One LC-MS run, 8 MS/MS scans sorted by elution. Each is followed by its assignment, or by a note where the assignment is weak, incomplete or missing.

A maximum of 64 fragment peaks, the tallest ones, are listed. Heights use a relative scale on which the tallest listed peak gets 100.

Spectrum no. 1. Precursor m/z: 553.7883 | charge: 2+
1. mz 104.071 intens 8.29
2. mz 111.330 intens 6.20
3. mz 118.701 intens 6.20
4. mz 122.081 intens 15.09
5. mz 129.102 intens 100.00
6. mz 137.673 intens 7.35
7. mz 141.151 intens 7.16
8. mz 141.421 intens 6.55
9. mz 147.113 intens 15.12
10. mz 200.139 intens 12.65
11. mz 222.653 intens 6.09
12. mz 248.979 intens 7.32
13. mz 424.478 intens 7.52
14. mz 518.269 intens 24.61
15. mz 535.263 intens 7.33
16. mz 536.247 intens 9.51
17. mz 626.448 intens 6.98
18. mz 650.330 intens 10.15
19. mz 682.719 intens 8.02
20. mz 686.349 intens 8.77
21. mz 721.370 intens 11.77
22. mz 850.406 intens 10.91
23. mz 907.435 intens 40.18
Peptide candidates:
- AKGEAVTSSEK - 0.99
Elemental formula: C45H79N13O19; Bond coverage: 6 of 10
Annotation: 129.102 is y1-H2O+ | 147.113 is y1+ | 200.139 is b2+ | 518.269 is y10++ | 650.330 is y6+ | 721.370 is y7+ | 850.406 is y8+ | 907.435 is y9+

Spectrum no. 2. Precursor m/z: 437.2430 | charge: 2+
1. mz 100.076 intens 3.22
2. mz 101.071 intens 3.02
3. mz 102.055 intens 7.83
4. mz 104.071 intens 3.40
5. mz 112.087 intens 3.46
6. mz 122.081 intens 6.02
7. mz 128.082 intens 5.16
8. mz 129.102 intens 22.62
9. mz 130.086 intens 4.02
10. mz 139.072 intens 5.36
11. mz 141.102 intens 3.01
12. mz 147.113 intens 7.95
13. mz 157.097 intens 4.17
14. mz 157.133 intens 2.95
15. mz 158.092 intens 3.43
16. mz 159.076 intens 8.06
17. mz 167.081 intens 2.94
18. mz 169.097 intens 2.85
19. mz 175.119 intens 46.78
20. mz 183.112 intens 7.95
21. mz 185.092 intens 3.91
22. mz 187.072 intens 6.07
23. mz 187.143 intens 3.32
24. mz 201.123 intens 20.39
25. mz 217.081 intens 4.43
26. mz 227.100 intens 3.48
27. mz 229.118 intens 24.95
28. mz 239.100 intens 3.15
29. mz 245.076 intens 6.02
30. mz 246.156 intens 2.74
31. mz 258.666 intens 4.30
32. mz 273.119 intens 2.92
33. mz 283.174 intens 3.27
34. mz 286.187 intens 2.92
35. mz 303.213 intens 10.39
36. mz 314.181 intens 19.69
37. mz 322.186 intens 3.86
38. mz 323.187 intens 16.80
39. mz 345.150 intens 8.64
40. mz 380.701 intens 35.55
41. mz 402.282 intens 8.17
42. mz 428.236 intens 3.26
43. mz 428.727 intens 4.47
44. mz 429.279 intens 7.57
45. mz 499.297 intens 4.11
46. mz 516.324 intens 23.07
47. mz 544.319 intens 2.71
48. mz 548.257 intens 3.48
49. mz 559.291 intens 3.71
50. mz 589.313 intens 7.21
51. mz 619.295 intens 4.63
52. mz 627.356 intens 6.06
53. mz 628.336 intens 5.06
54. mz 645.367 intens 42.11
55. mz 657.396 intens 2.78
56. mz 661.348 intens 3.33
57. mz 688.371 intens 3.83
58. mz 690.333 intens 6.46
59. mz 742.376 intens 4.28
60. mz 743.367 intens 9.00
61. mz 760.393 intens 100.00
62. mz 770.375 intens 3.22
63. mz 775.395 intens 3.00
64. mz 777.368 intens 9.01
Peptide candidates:
- IDENVKR - 0.95
Elemental formula: C36H64N12O13; Bond coverage: 6 of 6; Protein's organism: Marchantia polymorpha
Annotation: 102.055 is E immonium | 112.087 is R-NH3 immonium | 158.092 is y1-NH3+ | 175.119 is y1+ | 201.123 is a2+ | 217.081 is int. DE-CO | 229.118 is b2+ | 245.076 is int. DE | 258.666 is y4++ | 286.187 is y2-NH3+ | 303.213 is y2+ | 314.181 is y5-H2O++ | 323.187 is y5++ | 380.701 is y6++ | 402.282 is y3+ | 428.236 is parent-H2O++ | 428.727 is parent-NH3++ | 499.297 is y4-NH3+ | 516.324 is y4+ | 627.356 is y5-H2O+ | 628.336 is y5-NH3+ | 645.367 is y5+ | 742.376 is y6-H2O+ | 743.367 is y6-NH3+ | 760.393 is y6+

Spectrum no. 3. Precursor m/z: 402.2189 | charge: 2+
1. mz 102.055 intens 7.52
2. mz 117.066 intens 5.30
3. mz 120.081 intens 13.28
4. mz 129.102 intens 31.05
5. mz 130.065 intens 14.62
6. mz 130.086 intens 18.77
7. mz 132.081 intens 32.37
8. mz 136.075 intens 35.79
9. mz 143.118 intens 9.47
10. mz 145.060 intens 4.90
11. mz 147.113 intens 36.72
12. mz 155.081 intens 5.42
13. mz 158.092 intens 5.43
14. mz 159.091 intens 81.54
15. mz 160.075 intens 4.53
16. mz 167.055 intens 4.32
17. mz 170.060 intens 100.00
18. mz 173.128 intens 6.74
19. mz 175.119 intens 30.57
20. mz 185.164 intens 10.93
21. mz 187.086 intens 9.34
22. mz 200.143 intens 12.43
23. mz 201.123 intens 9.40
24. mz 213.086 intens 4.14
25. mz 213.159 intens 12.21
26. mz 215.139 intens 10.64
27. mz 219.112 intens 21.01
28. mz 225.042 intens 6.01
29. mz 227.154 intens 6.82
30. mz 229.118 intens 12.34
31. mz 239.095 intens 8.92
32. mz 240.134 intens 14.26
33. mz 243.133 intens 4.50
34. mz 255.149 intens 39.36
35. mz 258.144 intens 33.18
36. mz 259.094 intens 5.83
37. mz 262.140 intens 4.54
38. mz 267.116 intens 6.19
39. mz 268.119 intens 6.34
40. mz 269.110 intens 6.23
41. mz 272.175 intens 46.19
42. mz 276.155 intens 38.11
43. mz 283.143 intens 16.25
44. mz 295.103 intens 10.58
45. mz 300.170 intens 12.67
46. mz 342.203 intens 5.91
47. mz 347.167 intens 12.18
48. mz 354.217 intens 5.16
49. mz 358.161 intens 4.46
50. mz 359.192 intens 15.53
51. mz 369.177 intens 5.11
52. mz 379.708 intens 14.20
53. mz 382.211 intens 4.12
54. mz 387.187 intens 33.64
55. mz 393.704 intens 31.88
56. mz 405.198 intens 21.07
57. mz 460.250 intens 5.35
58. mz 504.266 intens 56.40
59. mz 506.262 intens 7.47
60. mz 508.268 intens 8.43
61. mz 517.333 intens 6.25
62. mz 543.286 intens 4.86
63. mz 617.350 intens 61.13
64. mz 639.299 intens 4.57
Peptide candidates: unknown

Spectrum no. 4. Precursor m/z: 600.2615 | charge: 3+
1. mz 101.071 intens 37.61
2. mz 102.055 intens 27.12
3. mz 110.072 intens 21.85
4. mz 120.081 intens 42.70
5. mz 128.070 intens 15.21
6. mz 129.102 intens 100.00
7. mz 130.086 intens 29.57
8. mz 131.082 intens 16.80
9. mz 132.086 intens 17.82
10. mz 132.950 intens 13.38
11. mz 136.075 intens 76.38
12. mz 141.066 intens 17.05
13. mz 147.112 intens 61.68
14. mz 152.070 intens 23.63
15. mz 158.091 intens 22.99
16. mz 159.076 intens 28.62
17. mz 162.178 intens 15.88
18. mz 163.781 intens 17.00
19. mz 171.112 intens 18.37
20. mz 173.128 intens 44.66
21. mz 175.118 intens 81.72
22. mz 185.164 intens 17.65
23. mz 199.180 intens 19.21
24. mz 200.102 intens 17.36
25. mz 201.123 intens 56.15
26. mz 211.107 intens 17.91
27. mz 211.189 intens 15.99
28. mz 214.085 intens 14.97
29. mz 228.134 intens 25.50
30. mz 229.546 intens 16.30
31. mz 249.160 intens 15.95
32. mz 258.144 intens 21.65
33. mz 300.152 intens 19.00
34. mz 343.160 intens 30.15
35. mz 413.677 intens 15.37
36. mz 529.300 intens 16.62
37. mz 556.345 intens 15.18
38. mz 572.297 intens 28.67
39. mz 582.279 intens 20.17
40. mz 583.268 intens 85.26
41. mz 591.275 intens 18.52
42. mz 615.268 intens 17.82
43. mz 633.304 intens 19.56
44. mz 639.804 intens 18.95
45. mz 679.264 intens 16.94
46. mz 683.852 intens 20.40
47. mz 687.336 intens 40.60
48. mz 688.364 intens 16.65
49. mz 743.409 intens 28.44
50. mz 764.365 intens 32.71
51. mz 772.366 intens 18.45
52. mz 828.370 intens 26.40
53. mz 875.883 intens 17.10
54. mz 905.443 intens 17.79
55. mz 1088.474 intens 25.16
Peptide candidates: no reliable match

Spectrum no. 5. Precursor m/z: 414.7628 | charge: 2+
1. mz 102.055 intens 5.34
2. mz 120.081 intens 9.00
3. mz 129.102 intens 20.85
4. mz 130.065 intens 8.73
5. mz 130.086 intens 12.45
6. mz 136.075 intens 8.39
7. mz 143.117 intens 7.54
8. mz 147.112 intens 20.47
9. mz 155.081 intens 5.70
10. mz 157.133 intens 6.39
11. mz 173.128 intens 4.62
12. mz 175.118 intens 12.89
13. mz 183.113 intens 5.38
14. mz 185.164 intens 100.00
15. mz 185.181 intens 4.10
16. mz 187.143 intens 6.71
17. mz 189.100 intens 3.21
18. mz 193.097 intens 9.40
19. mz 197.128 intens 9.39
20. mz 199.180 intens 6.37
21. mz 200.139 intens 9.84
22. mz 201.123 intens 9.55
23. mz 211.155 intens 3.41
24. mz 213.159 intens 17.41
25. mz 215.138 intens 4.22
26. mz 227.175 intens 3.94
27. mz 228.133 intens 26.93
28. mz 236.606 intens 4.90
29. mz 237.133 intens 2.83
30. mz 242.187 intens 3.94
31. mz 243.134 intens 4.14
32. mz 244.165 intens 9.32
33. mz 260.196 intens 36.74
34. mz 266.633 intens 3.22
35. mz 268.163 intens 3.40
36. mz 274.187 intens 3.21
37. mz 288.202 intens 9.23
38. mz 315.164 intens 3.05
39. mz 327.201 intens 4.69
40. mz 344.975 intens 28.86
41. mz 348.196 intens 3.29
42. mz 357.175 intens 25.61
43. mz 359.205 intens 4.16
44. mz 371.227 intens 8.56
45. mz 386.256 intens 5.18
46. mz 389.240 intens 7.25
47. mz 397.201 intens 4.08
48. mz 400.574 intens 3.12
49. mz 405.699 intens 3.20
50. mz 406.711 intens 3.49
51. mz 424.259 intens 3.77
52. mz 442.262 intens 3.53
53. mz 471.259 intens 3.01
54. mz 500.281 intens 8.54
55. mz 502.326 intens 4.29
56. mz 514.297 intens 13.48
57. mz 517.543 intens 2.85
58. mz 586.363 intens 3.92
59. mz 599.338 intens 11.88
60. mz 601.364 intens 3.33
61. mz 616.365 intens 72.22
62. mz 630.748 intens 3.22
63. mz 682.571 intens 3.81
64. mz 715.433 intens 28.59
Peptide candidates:
- LVNLELK - 0.98
Elemental formula: C38H69N9O11; Bond coverage: 6 of 6
Annotation: 102.055 is E immonium | 129.102 is y1-H2O+ | 130.086 is y1-NH3+ | 147.112 is y1+ | 185.164 is a2+ | 200.139 is int. NL-CO | 213.159 is b2+ | 215.138 is int. LE-CO | 228.133 is int. NL | 242.187 is y2-H2O+ | 243.134 is int. LE | 260.196 is y2+ | 327.201 is b3+ | 357.175 is int. NLE | 371.227 is y3-H2O+ | 389.240 is y3+ | 502.326 is y4+ | 599.338 is y5-NH3+ | 616.365 is y5+ | 715.433 is y6+

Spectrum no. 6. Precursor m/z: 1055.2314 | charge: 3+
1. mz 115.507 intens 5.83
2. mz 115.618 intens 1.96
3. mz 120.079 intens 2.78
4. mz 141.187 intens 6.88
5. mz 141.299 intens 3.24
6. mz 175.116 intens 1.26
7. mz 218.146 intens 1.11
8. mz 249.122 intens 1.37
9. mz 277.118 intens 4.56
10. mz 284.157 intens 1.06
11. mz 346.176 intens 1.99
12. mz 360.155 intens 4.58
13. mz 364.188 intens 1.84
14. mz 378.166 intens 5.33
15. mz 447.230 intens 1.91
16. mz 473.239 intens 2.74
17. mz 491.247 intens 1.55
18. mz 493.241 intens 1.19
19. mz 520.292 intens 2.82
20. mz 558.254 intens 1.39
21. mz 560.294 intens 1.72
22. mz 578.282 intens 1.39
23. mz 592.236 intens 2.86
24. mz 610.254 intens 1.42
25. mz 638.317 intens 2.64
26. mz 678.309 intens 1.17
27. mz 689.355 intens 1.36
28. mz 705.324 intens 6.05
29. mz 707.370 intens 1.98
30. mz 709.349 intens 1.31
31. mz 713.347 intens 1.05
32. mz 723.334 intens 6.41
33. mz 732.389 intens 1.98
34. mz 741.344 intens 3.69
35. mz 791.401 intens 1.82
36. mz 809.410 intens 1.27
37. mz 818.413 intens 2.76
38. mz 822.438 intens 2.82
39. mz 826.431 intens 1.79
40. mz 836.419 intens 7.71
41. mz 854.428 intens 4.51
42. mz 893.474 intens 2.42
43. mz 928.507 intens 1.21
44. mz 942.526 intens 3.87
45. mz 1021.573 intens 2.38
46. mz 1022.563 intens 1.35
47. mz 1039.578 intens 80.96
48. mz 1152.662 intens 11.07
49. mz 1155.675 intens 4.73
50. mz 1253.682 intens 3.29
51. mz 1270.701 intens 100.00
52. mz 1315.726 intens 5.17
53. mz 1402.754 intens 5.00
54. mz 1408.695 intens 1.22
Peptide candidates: unassigned

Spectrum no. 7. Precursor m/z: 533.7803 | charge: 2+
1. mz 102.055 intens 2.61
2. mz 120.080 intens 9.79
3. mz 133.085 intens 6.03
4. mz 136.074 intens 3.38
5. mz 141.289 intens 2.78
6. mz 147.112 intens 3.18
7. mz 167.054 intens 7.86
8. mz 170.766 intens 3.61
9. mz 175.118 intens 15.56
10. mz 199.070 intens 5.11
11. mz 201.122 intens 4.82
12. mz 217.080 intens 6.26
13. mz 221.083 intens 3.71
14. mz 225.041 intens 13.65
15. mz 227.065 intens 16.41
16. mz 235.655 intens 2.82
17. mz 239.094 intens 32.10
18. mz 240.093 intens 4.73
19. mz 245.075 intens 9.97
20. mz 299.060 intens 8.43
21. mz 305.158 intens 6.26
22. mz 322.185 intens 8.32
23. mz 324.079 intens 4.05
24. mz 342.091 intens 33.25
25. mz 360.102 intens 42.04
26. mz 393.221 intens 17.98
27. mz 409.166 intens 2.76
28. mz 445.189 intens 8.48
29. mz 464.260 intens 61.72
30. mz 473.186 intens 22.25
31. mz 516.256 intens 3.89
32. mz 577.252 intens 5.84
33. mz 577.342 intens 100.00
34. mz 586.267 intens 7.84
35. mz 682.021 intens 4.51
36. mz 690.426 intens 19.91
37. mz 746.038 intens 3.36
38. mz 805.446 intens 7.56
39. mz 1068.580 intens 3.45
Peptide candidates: unidentified

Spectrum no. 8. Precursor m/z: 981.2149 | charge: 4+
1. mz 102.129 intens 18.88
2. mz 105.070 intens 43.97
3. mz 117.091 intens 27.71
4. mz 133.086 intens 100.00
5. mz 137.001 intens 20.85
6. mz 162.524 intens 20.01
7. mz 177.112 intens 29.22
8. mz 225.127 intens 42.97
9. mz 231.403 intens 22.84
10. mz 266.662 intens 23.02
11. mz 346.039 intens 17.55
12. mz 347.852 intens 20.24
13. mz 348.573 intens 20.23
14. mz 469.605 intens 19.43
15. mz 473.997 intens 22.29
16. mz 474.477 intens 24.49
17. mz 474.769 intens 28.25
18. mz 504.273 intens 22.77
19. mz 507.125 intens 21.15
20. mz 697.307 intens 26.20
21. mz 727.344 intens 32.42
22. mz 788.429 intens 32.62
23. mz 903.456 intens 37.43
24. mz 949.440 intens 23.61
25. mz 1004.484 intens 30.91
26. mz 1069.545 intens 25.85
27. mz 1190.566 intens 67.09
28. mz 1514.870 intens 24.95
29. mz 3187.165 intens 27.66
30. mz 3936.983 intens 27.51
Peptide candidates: unassigned

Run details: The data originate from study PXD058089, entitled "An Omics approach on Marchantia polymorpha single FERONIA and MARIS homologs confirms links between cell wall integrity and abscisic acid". Species sampled: Marchantia polymorpha. Thalli with rhizoids ground, urea/DTT extraction, chloroform-methanol precipitation, trypsin digest; pooled library SCX StageTip fractionation; EASY-nLC 1200 C18 nanoLC, Q Exactive Plus, data-dependent Top15 HCD. Digestion of the proteins employed trypsin. The spectra come from Q Exactive Plus, and fragmentation was by HCD.